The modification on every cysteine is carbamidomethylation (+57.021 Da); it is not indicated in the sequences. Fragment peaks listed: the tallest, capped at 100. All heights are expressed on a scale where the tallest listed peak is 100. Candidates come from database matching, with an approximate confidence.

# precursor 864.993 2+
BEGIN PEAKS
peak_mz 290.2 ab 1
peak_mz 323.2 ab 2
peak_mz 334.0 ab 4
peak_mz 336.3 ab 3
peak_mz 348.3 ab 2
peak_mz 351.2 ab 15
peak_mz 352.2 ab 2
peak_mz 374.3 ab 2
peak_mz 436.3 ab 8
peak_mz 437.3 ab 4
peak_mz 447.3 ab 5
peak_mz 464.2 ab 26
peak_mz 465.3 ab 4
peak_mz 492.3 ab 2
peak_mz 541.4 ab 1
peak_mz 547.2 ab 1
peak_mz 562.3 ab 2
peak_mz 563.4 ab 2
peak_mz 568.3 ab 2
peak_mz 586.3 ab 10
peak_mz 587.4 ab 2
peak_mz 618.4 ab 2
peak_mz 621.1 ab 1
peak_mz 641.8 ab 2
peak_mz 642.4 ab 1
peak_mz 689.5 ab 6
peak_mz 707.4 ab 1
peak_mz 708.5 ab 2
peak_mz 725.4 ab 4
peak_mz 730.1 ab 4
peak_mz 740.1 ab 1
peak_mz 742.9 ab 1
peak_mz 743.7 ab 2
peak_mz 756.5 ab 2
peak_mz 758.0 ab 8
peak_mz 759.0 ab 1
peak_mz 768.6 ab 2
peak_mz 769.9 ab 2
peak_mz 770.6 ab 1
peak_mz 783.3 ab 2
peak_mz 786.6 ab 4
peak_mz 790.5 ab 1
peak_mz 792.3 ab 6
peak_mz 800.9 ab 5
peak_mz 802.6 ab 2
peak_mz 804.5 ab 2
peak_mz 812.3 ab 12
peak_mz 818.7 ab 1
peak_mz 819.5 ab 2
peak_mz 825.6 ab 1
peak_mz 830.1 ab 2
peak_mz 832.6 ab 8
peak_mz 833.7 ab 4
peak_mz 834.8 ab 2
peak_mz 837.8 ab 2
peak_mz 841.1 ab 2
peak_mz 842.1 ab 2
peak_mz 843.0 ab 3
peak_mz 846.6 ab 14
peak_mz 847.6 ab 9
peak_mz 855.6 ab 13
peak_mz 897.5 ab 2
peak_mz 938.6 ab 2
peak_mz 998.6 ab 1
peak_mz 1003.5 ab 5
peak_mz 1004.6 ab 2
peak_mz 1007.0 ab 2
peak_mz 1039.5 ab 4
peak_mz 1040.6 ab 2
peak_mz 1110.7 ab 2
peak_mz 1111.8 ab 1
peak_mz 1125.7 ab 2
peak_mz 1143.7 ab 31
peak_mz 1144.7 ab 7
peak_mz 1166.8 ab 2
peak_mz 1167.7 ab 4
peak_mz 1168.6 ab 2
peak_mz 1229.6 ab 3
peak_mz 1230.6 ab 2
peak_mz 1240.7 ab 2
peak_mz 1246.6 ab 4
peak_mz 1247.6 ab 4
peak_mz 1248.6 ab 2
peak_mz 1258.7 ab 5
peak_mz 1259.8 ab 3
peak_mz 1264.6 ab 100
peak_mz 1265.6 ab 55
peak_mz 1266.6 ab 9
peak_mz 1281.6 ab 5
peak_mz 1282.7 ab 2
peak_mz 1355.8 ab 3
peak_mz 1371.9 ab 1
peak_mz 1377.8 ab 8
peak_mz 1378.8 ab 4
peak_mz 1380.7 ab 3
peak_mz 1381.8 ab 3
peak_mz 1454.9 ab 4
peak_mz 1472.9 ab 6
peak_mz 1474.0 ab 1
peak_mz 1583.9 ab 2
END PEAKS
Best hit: KQTIDPTLTLEDVKK
Estimated probability: 0.99
Mods: none
Source protein: RNA polymerase sigma factor SigA (sigA, P0A0I8)
Protein's organism: Staphylococcus aureus
Precursor neutral mass: 1727.971 Da
Matched peaks:
y8-H2O++	464.2
b5-H2O	568.3
b5	586.3
b5 isotope	587.4
y14++	800.9
y7	832.6
y7 isotope	833.7
y10-H2O	1125.7
y10	1143.7
y10 isotope	1144.7
y11	1258.7
y11 isotope	1259.8
b12	1355.8
y13	1472.9
y13 isotope	1474.0
y14-NH3	1583.9

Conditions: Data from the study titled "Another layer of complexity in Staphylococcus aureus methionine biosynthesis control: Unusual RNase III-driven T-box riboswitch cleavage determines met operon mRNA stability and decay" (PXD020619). In terms of species, the sample is from Staphylococcus aureus subsp. aureus str. Newman. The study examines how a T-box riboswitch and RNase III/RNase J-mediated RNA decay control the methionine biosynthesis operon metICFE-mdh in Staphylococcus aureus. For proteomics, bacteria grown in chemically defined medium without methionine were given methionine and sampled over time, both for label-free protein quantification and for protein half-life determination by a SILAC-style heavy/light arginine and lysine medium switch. Conditions of this sample: strain: Newman; material: cells; medium: chemically defined medium without methionine; treatment: methionine addition after methionine deprivation; dose: 10 mM methionine; time: 60 min after methionine addition; method: Orbitrap Elite, label-free. The peptides result from digestion with trypsin. Fragmented by CID. Low-resolution MS/MS; allow 0.5 m/z on fragment masses.